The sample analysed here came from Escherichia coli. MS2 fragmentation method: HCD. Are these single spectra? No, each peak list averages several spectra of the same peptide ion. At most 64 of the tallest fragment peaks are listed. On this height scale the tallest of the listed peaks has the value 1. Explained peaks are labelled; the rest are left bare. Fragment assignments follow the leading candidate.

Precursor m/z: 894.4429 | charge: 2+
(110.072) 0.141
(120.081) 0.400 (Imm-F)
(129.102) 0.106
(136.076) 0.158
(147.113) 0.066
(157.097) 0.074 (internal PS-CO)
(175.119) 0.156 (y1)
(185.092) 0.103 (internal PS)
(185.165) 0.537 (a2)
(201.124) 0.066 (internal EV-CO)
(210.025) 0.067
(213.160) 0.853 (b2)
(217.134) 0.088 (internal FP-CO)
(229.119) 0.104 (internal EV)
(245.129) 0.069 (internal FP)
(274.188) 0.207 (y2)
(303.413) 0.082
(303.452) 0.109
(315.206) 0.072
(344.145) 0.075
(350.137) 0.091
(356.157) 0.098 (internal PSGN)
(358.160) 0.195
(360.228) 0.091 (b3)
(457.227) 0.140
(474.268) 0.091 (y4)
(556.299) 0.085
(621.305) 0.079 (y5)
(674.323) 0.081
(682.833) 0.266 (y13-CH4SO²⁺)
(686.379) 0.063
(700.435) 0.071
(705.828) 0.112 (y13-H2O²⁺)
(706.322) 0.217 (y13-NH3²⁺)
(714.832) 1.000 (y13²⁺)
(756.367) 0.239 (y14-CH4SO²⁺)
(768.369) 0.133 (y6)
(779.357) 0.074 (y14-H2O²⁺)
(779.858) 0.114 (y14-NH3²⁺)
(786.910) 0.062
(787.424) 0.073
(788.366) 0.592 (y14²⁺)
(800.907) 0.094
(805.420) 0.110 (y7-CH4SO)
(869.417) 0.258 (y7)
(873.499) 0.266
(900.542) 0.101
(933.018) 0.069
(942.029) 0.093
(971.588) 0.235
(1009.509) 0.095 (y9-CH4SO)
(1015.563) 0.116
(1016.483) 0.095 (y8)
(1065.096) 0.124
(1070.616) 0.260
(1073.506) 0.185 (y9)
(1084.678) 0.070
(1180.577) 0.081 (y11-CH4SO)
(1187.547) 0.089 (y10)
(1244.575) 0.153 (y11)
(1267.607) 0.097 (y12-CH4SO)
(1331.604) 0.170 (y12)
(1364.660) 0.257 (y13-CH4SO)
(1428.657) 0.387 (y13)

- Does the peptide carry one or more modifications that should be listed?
  Yes. On the peptide: oxidation on M12.

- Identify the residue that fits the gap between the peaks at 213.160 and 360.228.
  Subtraction gives 147.068, which matches the residue mass of phenylalanine (F) (147.068).

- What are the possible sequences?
  VIFPSGNGFTFM(+15.99)AEVR
Confidence: almost certain